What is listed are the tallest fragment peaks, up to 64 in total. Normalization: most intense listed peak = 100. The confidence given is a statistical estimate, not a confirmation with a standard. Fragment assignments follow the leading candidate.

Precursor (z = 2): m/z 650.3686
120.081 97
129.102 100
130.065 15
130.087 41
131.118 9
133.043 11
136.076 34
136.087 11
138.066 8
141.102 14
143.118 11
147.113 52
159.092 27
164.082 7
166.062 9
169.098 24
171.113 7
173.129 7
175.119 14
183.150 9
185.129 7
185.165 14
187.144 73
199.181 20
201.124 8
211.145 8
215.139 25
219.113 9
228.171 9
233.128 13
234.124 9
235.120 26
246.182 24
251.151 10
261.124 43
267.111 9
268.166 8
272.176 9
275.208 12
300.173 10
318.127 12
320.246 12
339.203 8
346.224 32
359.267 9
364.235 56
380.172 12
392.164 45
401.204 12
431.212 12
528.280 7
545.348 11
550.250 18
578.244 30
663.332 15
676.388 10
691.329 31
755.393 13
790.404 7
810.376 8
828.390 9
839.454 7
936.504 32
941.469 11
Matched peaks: 147.113 is y1 +K; 246.182 is y2 +V; 359.267 is y3 +L; 545.348 is y4 +W; 676.388 is y5 +M; 839.454 is y6 +Y; 936.504 is y7 +P; 364.235 is b3 +LLH; 755.393 is b6 +PYM; 941.469 is b7 +W; 129.102 is y1-18; 130.087 is y1-17; 228.171 is y2-18; 346.224 is b3-18; 199.181 is a2; 392.164 is internal PYM; 431.212 is internal MWL; 578.244 is internal PYMW; 691.329 is internal PYMWL; 136.076 is imm(Y); 159.092 is imm(W)
Possible sequences:
- LLHPYMWLVK (firm, 99%)
Mods: none | Mass error: +1.3 ppm | Intensity explained: 48% | Bonds covered: 7 of 9 | Species: Treponema denticola | Neutral mass: 1298.723 Da | Order not shown by the fragments: L1-H3

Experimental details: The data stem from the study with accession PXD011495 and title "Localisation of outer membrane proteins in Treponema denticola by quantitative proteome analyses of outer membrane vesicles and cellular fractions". Species sampled: Treponema denticola ATCC 35405. Cleaved with trypsin. The mass spectrometer used was Q Exactive, with HCD as the fragmentation method.